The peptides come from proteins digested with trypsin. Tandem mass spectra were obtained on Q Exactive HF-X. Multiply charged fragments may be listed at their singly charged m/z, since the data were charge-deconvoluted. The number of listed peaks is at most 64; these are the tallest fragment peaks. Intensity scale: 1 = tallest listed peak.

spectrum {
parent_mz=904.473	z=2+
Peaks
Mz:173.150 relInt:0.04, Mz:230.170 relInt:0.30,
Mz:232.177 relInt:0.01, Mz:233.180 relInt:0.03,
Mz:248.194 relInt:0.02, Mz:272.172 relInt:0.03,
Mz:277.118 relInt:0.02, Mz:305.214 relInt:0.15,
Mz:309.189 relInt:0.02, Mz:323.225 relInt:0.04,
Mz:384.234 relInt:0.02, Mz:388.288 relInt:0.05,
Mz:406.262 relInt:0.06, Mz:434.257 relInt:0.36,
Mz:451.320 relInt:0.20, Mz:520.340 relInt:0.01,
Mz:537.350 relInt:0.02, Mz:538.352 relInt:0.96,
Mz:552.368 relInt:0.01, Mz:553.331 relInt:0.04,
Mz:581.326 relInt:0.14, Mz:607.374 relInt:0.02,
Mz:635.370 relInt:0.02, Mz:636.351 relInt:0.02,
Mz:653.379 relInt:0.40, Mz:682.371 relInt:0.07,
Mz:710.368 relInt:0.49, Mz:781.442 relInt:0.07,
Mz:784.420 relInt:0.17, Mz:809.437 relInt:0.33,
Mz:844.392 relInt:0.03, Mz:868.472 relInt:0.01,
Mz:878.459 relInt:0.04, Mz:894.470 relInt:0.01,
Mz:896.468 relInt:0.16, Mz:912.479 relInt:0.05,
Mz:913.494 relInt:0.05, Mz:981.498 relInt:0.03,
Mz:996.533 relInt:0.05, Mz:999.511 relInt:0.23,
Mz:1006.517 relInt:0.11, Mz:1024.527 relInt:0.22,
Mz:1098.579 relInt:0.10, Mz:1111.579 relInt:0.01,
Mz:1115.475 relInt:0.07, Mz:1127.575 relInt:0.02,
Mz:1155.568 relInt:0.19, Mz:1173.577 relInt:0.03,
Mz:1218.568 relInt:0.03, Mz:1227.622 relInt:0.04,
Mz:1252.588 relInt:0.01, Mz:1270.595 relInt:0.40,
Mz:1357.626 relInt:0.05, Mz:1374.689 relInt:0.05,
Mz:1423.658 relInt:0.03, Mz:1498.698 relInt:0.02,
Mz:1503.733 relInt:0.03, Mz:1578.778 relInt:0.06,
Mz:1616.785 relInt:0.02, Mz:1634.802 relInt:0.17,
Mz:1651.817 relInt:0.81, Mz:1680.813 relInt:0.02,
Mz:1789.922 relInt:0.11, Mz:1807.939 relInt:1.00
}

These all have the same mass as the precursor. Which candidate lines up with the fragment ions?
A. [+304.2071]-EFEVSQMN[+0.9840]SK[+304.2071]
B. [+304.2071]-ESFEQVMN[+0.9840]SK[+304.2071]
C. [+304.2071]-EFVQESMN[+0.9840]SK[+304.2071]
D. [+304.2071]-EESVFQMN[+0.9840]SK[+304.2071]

A fits best. Matches among the b and y ions: 18 for A, 10 for B, 12 for C and 12 for D.

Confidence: confident, 99%
Fragment ions: 451.320 is y1, 538.352 is y2, 653.379 is y3, 784.420 is y4, 912.479 is y5, 999.511 is y6, 1098.579 is y7, 1227.622 is y8, 1374.689 is y9, 434.257 is b1, 581.326 is b2, 710.368 is b3, 809.437 is b4, 896.468 is b5, 1024.527 is b6, 1155.568 is b7, 1270.595 is b8, 1357.626 is b9, 520.340 is y2-18, 635.370 is y3-18, 636.351 is y3-17, 894.470 is y5-18, 981.498 is y6-18, 878.459 is b5-18, 1006.517 is b6-18, 1252.588 is b8-18, 406.262 is a1, 553.331 is a2, 682.371 is a3, 781.442 is a4, 868.472 is a5, 996.533 is a6, 1127.575 is a7, 1807.939 is precursor, 277.118 is int. FE, 305.214 is whole tag